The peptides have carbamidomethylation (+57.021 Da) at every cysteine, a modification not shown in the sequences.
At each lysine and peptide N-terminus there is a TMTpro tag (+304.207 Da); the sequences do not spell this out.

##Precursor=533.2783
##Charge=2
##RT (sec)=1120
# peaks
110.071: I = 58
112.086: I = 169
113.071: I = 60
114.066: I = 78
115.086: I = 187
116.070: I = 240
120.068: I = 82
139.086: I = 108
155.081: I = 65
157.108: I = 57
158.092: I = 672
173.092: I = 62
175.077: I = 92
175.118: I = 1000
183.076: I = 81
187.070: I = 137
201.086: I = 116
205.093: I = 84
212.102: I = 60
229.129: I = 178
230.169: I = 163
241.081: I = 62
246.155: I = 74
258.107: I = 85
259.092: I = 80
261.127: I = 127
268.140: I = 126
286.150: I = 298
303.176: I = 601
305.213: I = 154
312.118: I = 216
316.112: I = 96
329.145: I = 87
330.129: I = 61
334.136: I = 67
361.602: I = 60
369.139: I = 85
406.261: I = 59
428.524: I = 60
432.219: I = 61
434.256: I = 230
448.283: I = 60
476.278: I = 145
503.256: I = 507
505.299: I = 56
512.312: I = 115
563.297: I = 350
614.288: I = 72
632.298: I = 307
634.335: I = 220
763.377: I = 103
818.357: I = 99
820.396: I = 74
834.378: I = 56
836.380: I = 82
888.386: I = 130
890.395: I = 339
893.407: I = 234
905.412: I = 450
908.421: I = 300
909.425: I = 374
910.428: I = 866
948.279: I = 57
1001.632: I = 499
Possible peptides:
- EEAEGAR - 0.99
Modifications: only the fixed ones
Chemical formula: C37[13C]7H73N11[15N]2O17
Calculated monoisotopic mass: 1064.5423 Da
Error: -0.2 ppm
Explained intensity: 51%
Bonds covered: 6 of 6
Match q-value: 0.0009
Residues whose order the peaks leave open: none
Matched peaks: 112.086: immonium R-NH3, 157.108: y(1)-H2O, 158.092: y(1)-NH3, 173.092: internal-EA-CO, 175.118: y(1), 183.076: internal-EA-H2O, 187.070: internal-EG, 201.086: internal-EA, 229.129: y(2)-NH3, 246.155: y(2), 258.107: internal-AEG, 286.150: y(3)-NH3, 303.176: y(3), 305.213: intact tag, 312.118: internal-EAE-H2O, 329.145: internal-AEGA, 330.129: internal-EAE, 406.261: a(1), 432.219: y(4), 434.256: b(1), 503.256: y(5), 563.297: b(2), 614.288: y(6)-H2O, 632.298: y(6), 634.335: b(3), 763.377: b(4), 820.396: b(5)

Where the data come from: The specimen is from Mus musculus. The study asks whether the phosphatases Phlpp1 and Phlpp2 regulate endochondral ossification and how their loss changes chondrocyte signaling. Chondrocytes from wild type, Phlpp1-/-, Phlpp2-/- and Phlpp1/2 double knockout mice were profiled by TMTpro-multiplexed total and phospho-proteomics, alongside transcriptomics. Conditions of this sample: material: chondrocytes; extract: total protein (unenriched); fraction: 12. The protease here was trypsin. What were the spectra measured on? Orbitrap Fusion Lumos.